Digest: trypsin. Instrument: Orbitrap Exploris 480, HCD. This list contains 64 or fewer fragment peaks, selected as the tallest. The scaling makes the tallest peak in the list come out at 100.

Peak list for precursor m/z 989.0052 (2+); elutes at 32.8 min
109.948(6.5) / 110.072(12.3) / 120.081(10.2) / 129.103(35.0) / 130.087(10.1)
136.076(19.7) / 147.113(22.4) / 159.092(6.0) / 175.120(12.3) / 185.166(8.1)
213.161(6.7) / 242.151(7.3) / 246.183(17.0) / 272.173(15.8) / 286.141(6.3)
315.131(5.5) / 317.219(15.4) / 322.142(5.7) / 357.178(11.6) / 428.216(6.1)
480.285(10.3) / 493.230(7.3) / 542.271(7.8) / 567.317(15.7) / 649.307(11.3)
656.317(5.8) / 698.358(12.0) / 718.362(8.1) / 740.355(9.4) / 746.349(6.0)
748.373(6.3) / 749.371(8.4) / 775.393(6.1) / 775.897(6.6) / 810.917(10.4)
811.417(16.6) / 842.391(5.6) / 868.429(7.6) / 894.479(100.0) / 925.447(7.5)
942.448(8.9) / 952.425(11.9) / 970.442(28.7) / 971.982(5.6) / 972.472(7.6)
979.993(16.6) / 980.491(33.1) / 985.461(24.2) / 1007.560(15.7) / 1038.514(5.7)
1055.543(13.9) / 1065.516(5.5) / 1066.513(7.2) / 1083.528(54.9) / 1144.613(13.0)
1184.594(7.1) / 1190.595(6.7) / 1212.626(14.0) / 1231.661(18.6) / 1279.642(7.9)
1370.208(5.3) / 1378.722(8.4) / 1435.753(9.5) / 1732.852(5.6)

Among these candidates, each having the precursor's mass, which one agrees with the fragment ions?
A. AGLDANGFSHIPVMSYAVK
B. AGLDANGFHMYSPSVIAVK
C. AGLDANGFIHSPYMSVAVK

A, peptide AGLDANGFSHIPVMSYAVK. The matched b and y ions number 24 for A, 14 for B and 17 for C.

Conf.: almost certain
Annotated peaks:
147.113 y1
246.183 y2
317.219 y3
480.285 y4
567.317 y5
698.358 y6
894.479 y8
1007.560 y9
1144.613 y10
1231.661 y11
1378.722 y12
1435.753 y13
775.393 y14++
810.917 y15++
868.429 y16++
242.151 b3
357.178 b4
428.216 b5
746.349 b8
970.442 b10
1083.528 b11
542.271 b11++
1279.642 b13
749.371 b15++
129.103 y1-H2O
130.087 y1-NH3
952.425 b10-H2O
1065.516 b11-H2O
1066.513 b11-NH3
740.355 b15-H2O++
942.448 a10
979.993 precursor-H2O++
980.491 precursor-NH3++
286.141 int(GLD)
322.142 int(SYA)
649.307 int(PVMSYA)
110.072 immonium H
120.081 immonium F
136.076 immonium Y
775.897 y14++ M+1
811.417 y15++ M+1